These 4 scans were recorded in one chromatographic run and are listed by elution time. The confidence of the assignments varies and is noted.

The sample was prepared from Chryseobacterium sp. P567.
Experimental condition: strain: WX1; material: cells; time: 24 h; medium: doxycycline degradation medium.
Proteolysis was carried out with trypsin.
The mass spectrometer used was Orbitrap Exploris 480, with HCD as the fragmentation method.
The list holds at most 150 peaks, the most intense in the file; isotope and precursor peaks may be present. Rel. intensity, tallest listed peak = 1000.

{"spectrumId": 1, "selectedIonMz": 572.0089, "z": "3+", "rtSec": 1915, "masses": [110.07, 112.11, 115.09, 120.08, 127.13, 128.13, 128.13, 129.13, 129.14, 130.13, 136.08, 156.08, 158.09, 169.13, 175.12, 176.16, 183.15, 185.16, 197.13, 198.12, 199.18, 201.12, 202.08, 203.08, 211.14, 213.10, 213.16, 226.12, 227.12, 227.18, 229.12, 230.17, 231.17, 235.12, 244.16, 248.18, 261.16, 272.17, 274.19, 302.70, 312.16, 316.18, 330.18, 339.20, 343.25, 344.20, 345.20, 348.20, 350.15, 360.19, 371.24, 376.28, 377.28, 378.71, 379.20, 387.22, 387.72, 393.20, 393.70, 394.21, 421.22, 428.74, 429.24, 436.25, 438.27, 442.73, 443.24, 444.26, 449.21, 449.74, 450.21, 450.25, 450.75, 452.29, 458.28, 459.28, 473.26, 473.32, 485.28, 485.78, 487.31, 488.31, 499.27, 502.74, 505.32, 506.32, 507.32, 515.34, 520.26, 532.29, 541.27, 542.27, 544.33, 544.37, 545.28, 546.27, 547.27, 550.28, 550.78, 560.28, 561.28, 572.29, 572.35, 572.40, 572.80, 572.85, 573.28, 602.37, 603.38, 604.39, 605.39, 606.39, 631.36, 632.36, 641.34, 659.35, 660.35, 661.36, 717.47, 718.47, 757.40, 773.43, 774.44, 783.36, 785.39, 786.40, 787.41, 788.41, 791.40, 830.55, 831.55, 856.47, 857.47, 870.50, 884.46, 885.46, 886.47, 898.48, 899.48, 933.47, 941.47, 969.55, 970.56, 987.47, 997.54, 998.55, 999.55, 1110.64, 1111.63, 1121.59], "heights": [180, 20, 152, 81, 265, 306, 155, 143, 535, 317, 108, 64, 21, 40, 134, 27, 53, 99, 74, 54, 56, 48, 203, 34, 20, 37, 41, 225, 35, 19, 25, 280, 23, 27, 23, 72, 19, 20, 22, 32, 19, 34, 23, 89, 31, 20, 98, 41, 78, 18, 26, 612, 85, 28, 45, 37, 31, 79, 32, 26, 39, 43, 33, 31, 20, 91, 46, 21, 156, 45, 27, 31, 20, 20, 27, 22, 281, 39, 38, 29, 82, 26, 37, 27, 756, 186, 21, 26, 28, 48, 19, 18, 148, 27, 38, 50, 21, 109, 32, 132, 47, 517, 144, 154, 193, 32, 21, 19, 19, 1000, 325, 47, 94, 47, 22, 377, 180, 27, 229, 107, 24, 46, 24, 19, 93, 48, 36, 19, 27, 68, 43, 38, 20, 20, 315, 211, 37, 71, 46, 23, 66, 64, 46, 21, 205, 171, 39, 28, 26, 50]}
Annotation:
mz,ion
376.28,y1 +K[TMT6plex]
505.32,y2 +E
604.39,y3 +V
302.70,y3++
717.47,y4 +I
830.55,y5 +L
197.13,b2 +VP
449.21,b4 +DH
546.27,b5 +P
659.35,b6 +I
330.18,b6++
378.71,b7++ +P
884.46,b8 +Q
442.73,b8++
997.54,b9 +L
499.27,b9++
1110.64,b10 +I
487.31,y2-H2O
244.16,y2-H2O++
641.34,b6-H2O
169.13,a2
421.22,a4
631.36,a6
856.47,a8
969.55,a9
183.15,PI-CO internal
185.16,IV-CO internal
198.12,PQ-CO internal
199.18,LI-CO internal
201.12,VE-CO internal
211.14,PI internal
213.16,IV internal
226.12,PQ internal
227.18,LI internal
229.12,VE internal
235.12,HP internal
339.20,IPQ internal
348.20,HPI internal
350.15,PDH internal
436.25,PIPQ internal
452.29,IPQL internal
560.28,PDHPI internal
110.07,Imm-H
230.17,whole tag
127.13,reporter ion
128.13,reporter ion
128.13,reporter ion
129.13,reporter ion
129.14,reporter ion
130.13,reporter ion
227.12,PQ internal iso1
231.17,whole tag iso1
377.28,y1 iso1
443.24,b8++ iso1
450.21,b4 iso1
488.31,y2-H2O iso1
506.32,y2 iso1
507.32,y2 iso2
547.27,b5 iso1
561.28,PDHPI internal iso1
605.39,y3 iso1
606.39,y3 iso2
632.36,a6 iso1
660.35,b6 iso1
661.36,b6 iso2
718.47,y4 iso1
831.55,y5 iso1
857.47,a8 iso1
885.46,b8 iso1
886.47,b8 iso2
970.56,a9 iso1
998.55,b9 iso1
999.55,b9 iso2
1111.63,b10 iso1
Interpretation: VPDHPIPQLIVEK[TMT6plex] [99%]
Calculated mass: 1713.0028 Da; Cleavages seen: 10 of 12; Measured neutral mass: 1713.005 Da

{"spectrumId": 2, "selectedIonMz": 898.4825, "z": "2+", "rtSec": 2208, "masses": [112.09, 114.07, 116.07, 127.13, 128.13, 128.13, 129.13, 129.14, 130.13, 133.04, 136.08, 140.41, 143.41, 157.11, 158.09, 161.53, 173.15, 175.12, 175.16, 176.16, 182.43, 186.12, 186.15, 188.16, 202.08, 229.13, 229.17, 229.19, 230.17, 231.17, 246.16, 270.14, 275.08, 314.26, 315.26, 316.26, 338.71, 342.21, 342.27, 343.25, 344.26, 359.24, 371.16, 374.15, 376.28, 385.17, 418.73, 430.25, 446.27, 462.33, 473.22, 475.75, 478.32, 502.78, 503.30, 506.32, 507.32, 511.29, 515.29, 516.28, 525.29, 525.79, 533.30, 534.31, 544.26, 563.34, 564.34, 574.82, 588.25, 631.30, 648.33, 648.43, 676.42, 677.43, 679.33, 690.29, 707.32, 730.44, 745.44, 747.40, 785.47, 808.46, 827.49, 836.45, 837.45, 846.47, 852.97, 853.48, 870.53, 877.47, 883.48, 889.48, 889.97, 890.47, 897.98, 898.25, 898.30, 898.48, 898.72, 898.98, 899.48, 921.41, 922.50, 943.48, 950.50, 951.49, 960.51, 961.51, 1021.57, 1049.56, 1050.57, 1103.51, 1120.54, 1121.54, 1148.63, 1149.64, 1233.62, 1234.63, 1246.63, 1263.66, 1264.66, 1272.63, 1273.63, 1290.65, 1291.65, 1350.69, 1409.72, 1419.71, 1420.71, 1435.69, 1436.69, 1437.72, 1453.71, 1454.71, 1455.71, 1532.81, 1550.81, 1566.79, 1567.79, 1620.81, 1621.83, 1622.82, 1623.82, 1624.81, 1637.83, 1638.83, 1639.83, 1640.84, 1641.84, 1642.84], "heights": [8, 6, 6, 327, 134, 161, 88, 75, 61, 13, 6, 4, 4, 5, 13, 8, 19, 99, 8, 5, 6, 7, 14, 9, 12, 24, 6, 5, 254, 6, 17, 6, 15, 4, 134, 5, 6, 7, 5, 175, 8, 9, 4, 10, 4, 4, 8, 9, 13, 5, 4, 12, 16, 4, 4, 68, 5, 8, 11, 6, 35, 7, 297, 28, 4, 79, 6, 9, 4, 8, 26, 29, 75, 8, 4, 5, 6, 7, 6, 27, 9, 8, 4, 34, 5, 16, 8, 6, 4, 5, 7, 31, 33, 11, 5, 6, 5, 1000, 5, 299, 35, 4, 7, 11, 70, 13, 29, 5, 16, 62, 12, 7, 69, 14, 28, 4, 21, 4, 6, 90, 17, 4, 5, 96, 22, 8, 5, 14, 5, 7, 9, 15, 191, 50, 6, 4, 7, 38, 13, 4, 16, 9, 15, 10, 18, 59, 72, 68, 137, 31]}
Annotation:
mz,ion
175.12,y1 +R
246.16,y2 +A
359.24,y3 +I
446.27,y4 +S
533.30,y5 +S
648.33,y6 +D
747.40,y7 +V
846.47,y8 +V
960.51,y9 +N
1120.54,y10 +C[Carbamidomethyl]
1233.62,y11 +I
1290.65,y12 +G
1453.71,y13 +Y
343.25,b1 +[TMT6plex]-I
506.32,b2 +Y
563.34,b3 +G
676.42,b4 +I
836.45,b5 +C[Carbamidomethyl]
950.50,b6 +N
1049.56,b7 +V
1148.63,b8 +V
1263.66,b9 +D
1350.69,b10 +S
1437.72,b11 +S
1550.81,b12 +I
157.11,y1-H2O
158.09,y1-NH3
229.13,y2-NH3
342.21,y3-NH3
515.29,y5-H2O
516.28,y5-NH3
631.30,y6-NH3
943.48,y9-NH3
1103.51,y10-NH3
1272.63,y12-H2O
1273.63,y12-NH3
1435.69,y13-H2O
1436.69,y13-NH3
1246.63,b9-NH3
1419.71,b11-H2O
1532.81,b12-H2O
315.26,a1
478.32,a2
648.43,a4
808.46,a5
922.50,a6
1021.57,a7
1409.72,a11
889.48,precursor-H2O++
898.48,precursor++
275.08,C[Carbamidomethyl]N internal
374.15,C[Carbamidomethyl]NV internal
473.22,C[Carbamidomethyl]NVV internal
112.09,Imm-R-NH3
133.04,Imm-C(cam)
136.08,Imm-Y
230.17,whole tag
127.13,reporter ion
128.13,reporter ion
128.13,reporter ion
129.13,reporter ion
129.14,reporter ion
130.13,reporter ion
231.17,whole tag iso1
316.26,a1 iso1
344.26,b1 iso1
507.32,b2 iso1
534.31,y5 iso1
564.34,b3 iso1
677.43,b4 iso1
837.45,b5 iso1
898.98,precursor++ iso1
899.48,precursor++ iso2
951.49,b6 iso1
961.51,y9 iso1
1050.57,b7 iso1
1121.54,y10 iso1
1149.64,b8 iso1
1234.63,y11 iso1
1264.66,b9 iso1
1291.65,y12 iso1
1420.71,b11-H2O iso1
1454.71,y13 iso1
1455.71,y13 iso2
Interpretation: [TMT6plex]-IYGIC[Carbamidomethyl]NVVDSSIAR [99%]
Calculated mass: 1794.9501 Da; Cleavages seen: 13 of 13; Measured neutral mass: 1794.950 Da

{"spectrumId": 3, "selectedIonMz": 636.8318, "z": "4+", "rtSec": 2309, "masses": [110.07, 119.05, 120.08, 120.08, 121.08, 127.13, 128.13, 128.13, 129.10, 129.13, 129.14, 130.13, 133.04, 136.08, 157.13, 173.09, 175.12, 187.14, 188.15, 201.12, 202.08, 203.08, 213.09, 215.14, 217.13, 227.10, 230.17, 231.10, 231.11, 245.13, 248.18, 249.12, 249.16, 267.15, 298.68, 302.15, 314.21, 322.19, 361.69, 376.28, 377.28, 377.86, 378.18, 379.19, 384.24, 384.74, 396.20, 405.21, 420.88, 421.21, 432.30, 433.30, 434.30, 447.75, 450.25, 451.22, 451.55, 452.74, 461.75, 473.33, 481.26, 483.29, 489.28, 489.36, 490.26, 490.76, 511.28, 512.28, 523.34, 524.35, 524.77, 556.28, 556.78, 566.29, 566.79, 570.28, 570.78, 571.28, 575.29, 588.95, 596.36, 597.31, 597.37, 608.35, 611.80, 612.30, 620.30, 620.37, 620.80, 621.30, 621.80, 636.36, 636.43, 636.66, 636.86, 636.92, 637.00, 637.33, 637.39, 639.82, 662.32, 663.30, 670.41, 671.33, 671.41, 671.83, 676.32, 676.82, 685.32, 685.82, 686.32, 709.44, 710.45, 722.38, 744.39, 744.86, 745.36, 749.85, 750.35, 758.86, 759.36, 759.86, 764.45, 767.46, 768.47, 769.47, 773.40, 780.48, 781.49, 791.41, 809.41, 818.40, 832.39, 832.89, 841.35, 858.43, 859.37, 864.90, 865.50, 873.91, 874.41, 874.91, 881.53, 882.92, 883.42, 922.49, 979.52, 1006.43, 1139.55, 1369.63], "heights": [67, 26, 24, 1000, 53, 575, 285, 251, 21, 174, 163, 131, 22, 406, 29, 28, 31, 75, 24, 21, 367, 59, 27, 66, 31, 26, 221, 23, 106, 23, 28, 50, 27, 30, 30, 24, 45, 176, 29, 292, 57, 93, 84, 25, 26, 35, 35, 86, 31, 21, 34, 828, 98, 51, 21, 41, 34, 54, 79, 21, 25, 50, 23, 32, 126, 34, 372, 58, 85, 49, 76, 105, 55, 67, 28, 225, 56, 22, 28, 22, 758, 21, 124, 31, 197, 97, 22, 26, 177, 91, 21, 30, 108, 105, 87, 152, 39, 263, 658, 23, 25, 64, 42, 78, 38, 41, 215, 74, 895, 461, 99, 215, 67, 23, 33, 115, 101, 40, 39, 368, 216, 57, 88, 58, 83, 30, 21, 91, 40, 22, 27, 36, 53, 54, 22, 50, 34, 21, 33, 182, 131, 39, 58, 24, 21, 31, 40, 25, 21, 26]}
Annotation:
mz,ion
376.28,y1 +K[TMT6plex]
433.30,y2 +G
596.36,y3 +Y
298.68,y3++
709.44,y4 +L
780.48,y5 +A
881.53,y6 +T
511.28,b3 +[TMT6plex]-SGH
722.38,b6 +PGG
361.69,b6++
809.41,b7 +S
405.21,b7++
922.49,b8 +L
461.75,b8++
979.52,b9 +G
490.26,b9++
1139.55,b10 +C[Carbamidomethyl]
570.28,b10++
620.80,b11++ +T
1369.63,b12 +E
685.32,b12++
758.86,b13++ +F
832.39,b14++ +F
882.92,b15++ +T
396.20,b7-H2O++
452.74,b8-H2O++
481.26,b9-H2O++
611.80,b11-H2O++
676.32,b12-H2O++
749.85,b13-H2O++
873.91,b15-H2O++
483.29,a3
173.09,TA internal
201.12,SL internal
213.09,TE-H2O internal
231.10,TE internal
231.11,FT-H2O internal
249.12,FT internal
110.07,Imm-H
120.08,Imm-F
133.04,Imm-C(cam)
136.08,Imm-Y
230.17,whole tag
127.13,reporter ion
128.13,reporter ion
128.13,reporter ion
129.13,reporter ion
129.14,reporter ion
130.13,reporter ion
121.08,Imm-F iso1
377.28,y1 iso1
434.30,y2 iso1
490.76,b9++ iso1
512.28,b3 iso1
570.78,b10++ iso1
571.28,b10++ iso2
597.37,y3 iso1
612.30,b11-H2O++ iso1
621.30,b11++ iso1
621.80,b11++ iso2
676.82,b12-H2O++ iso1
685.82,b12++ iso1
686.32,b12++ iso2
710.45,y4 iso1
750.35,b13-H2O++ iso1
759.36,b13++ iso1
759.86,b13++ iso2
781.49,y5 iso1
832.89,b14++ iso1
874.41,b15-H2O++ iso1
874.91,b15-H2O++ iso2
883.42,b15++ iso1
Interpretation: [TMT6plex]-SGHPGGSLGC[Carbamidomethyl]TEFFTALYGK[TMT6plex] [99%]
Calculated mass: 2543.2884 Da; Cleavages seen: 15 of 19; Measured neutral mass: 2543.298 Da

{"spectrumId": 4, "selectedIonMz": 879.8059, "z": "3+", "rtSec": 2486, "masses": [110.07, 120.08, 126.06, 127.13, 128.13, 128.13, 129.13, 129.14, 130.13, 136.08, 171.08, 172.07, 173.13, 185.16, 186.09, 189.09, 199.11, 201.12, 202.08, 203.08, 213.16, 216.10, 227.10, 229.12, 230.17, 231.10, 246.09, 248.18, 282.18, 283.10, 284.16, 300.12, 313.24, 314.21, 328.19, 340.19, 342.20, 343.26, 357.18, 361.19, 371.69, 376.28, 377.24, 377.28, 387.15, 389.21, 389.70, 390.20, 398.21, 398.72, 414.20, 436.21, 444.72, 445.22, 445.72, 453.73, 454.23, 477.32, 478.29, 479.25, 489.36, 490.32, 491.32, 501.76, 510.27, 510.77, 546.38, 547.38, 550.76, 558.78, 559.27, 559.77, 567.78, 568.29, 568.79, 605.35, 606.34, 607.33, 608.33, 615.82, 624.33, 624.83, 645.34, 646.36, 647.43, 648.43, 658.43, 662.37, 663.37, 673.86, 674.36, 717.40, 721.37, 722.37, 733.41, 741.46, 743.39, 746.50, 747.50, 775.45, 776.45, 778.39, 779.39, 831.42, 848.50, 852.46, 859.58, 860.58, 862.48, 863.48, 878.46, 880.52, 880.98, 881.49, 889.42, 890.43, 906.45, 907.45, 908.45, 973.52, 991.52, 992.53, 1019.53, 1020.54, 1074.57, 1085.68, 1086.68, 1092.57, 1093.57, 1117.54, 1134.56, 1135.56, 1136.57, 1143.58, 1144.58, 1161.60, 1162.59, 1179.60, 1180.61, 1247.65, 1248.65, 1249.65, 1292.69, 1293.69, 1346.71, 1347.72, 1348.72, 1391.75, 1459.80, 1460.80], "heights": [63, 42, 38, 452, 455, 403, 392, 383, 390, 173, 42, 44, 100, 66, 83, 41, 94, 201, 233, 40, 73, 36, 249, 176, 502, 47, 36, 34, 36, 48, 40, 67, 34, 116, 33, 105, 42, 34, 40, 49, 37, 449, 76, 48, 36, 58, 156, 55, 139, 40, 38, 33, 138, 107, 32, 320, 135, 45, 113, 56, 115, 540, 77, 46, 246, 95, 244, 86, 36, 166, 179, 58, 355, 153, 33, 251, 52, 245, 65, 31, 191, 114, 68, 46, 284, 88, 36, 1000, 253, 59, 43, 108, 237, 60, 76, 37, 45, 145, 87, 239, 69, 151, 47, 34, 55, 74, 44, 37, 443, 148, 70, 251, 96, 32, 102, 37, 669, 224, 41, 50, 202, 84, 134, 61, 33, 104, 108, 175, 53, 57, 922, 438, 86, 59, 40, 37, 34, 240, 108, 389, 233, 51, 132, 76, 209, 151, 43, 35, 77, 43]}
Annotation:
mz,ion
376.28,y1 +K[TMT6plex]
490.32,y2 +N
377.24,b1 +[TMT6plex]-F
478.29,b2 +T
607.33,b3 +E
721.37,b4 +N
778.39,b5 +G
906.45,b6 +Q
1019.53,b7 +I
1134.56,b8 +D
1247.65,b9 +L
1346.71,b10 +V
1459.80,b11 +L
889.42,b6-NH3
1117.54,b8-NH3
878.46,a6
328.19,DLV internal
342.20,IDL internal
357.18,QID internal
414.20,GQID internal
120.08,Imm-F
230.17,whole tag
127.13,reporter ion
128.13,reporter ion
128.13,reporter ion
129.13,reporter ion
129.14,reporter ion
130.13,reporter ion
377.28,y1 iso1
491.32,y2 iso1
608.33,b3 iso1
722.37,b4 iso1
779.39,b5 iso1
890.43,b6-NH3 iso1
907.45,b6 iso1
908.45,b6 iso2
1020.54,b7 iso1
1135.56,b8 iso1
1136.57,b8 iso2
1248.65,b9 iso1
1249.65,b9 iso2
1347.72,b10 iso1
1348.72,b10 iso2
1460.80,b11 iso1
Interpretation: [TMT6plex]-FTENGQIDLVLATESLGENK[TMT6plex] at M+1 [70%]; else [TMT6plex]-FTENGQIDLVLATESLGEN[Deamidated]K[TMT6plex] [20%]
The 1 Da shift has two readings: isotope or deamidation.
Measured neutral mass: 2636.396 Da (M+1 peak)